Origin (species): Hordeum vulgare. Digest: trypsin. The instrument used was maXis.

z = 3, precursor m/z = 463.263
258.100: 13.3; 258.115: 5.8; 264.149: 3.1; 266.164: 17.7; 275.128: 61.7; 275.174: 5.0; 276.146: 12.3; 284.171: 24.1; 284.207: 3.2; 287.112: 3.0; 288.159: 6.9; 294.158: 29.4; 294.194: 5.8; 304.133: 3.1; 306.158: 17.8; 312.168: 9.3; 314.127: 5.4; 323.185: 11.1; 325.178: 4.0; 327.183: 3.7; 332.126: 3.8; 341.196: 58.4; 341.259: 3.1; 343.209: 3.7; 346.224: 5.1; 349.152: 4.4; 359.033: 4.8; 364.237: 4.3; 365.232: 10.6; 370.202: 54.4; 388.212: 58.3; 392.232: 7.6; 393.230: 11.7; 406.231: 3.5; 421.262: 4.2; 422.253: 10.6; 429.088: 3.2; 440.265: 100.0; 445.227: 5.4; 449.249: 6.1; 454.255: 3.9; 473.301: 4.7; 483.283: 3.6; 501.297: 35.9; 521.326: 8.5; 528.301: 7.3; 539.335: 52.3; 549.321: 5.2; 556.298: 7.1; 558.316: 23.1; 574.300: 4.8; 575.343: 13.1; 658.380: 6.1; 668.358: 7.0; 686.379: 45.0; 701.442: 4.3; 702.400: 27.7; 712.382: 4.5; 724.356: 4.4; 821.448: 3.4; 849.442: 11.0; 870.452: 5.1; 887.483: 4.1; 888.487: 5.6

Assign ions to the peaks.
284.171 = y_2 +HK, 341.196 = y_3 +G, 440.265 = y_4 +V, 539.335 = y_5 +V, 702.400 = y_6 +Y, 887.483 = y_8 +GQ, 275.128 = b_2 +HH, 388.212 = b_3 +I, 501.297 = b_4 +I, 558.316 = b_5 +G, 686.379 = b_6 +Q, 849.442 = b_7 +Y, 266.164 = y_2-H2O, 323.185 = y_3-H2O, 422.253 = y_4-H2O, 870.452 = y_8-NH3, 370.202 = b_3-H2O, 483.283 = b_4-H2O, 473.301 = a_4, 658.380 = a_6, 821.448 = a_7, 294.158 = internal VGH, 349.152 = internal GQY, 364.237 = internal HII, 393.230 = internal VVGH, 421.262 = internal HIIG

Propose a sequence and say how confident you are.
HHIIGQYVVGHK
Chance of being right: 0.99
Other contenders: n/a

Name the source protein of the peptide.
Predicted protein (LOC123425075, F2CRR9), residues 95 to 106.

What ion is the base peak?
The ion y_4 gives the peak at m/z 440.265; it corresponds to the last 4 residues (VGHK), charge 1+.